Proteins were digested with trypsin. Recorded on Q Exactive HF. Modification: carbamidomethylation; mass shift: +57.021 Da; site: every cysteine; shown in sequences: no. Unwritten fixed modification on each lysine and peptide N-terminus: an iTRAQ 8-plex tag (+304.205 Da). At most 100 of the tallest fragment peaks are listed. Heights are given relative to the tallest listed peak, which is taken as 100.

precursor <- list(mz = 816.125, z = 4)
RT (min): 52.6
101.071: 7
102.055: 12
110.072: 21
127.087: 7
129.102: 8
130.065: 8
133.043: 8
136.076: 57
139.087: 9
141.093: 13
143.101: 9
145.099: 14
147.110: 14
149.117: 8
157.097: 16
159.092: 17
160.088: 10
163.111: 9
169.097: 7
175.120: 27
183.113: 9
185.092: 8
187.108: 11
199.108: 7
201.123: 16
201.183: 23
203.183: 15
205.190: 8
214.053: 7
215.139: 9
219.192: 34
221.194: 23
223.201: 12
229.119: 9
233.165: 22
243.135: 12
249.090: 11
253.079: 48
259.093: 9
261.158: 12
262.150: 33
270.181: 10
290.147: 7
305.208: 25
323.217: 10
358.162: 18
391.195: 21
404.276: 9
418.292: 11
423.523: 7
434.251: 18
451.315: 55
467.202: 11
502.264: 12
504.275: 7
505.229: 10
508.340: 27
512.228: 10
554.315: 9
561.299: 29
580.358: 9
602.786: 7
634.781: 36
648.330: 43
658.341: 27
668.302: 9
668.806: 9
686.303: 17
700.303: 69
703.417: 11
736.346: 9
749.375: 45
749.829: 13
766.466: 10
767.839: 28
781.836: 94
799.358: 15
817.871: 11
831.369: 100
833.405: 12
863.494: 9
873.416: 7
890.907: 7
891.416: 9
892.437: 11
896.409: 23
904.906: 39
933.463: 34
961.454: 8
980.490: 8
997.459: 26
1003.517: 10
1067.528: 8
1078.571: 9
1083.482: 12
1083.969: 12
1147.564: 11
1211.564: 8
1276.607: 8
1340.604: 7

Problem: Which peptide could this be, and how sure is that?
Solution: ESHPHDM(+15.99)NMYVFIEDVTM(+15.99)TSGIESR - good, 90% or ESHPHDMNM(+15.99)YVFIEDVTM(+15.99)TSGIESR - speculative, 5%
Localization is not certain.

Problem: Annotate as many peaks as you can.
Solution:
mz,ion
175.120,y_1
262.150,y_2
391.195,y_3
504.275,y_4
561.299,y_5
648.330,y_6
749.375,y_7
896.409,y_8
997.459,y_9
1211.564,y_11
1340.604,y_12
434.251,b_1
658.341,b_3
634.781,b_8(2+)
423.523,b_8(3+)
700.303,b_9(2+)
467.202,b_9(3+)
781.836,b_10(2+)
831.369,b_11(2+)
904.906,b_12(2+)
961.454,b_13(2+)
1083.482,b_15(2+)
933.463,y_9-64
1276.607,y_12-64
183.113,int. VT-18
201.123,int. VT
215.139,int. IE-28
233.165,int. FI-28
243.135,int. IE
249.090,int. TM(+15.99)
261.158,int. FI
358.162,int. IED
505.229,int. FIED
102.055,imm E
110.072,imm H
136.076,imm Y

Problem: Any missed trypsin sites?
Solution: None present.

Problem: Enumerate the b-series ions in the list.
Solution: b1, b3, b8, b9, b10, b11, b12, b13 and b15.

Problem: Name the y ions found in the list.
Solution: y1, y2, y3, y4, y5, y6, y7, y8, y9, y11 and y12.

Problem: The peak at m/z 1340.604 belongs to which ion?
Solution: Ion y_12 is the peak at m/z 1340.604: the last 12 residues (EDVTMTSGIESR), charge 1+.